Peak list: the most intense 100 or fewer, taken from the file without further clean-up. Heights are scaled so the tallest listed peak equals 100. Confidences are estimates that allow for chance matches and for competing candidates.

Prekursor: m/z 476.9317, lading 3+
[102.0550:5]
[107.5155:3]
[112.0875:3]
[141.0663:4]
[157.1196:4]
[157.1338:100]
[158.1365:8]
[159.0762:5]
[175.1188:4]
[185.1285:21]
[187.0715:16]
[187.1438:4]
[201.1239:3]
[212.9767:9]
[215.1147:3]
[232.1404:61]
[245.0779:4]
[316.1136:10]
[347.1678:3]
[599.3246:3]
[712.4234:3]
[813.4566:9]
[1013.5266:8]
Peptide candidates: {"AIADEVTIIRDGR": "90%"}
Modified residues: none
Molecular formula: C60H105N19O21
Calculated mass: 1427.7732 Da
Mass error: +0.0 ppm
Share of listed intensity explained: 88%
Backbone bonds with an ion: 4 of 12
Neutral mass: 1427.773 Da
Order not shown by the fragments: A1-I2, A3-R10
Labelled peaks:
157.1338  a2
232.1404  y2
185.1285  b2
187.0715  AD internal
316.1136  ADE internal
813.4566  y7-NH3
158.1365  a2 isotope
159.0762  AD-CO internal
102.0550  imm(E)
175.1188  y1
245.0779  DE internal
201.1239  VT internal
215.1147  y2-NH3
112.0875  imm(R-NH3)
599.3246  b11²⁺
347.1678  y3

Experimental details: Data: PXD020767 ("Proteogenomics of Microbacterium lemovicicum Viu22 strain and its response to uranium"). The sample was taken from Microbacterium sp. LEw-1055. The digest was prepared with trypsin. Mass spectrometer: Q Exactive HF.